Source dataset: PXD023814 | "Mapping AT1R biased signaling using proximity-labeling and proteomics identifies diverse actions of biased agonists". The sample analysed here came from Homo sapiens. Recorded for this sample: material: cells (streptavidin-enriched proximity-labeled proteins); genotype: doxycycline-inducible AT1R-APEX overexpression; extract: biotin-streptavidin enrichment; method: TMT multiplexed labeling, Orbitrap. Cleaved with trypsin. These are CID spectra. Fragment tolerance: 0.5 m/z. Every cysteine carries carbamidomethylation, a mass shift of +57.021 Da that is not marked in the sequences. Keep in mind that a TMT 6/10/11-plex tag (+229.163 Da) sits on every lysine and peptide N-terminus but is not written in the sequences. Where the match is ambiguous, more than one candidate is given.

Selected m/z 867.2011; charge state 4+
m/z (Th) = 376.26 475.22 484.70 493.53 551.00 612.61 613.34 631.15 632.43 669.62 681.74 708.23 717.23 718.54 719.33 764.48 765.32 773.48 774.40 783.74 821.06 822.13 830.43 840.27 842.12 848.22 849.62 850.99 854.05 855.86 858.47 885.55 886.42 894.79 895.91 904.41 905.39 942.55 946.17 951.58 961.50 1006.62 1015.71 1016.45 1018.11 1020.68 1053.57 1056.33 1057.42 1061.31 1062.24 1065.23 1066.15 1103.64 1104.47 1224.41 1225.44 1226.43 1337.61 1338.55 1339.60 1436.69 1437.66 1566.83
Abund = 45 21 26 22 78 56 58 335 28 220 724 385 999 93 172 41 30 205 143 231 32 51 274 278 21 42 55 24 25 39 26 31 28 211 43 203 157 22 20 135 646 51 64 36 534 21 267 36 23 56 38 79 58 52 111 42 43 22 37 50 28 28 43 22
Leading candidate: SEEELEDYIVEIEILATCDHPYIVK
Posterior probability: 0.99
Could also be: none close
Modifications: only the fixed ones; Molecular formula: C150[13C]8H247N31[15N]2O51S; Calculated mass: 3464.7679 Da; Bonds covered: 13 of 24; Protein's organism: Homo sapiens; Observed mass: 3464.775 Da
Explained peaks:
717.23	y10++
681.74	y9++
631.15	y8++
840.27	b12++
830.43	y12++ or y5-H2O
669.62	b9++
894.79	y13++
773.48	y11++
904.41	b13++
719.33	b10++
1065.23	y16++
551.00	y7++
1015.71	y15++
1061.31	b7
1103.64	b17++
1224.41	b8
1062.24	b7 isotope
1337.61	b9
1436.69	b10
493.53	y6++
475.22	y2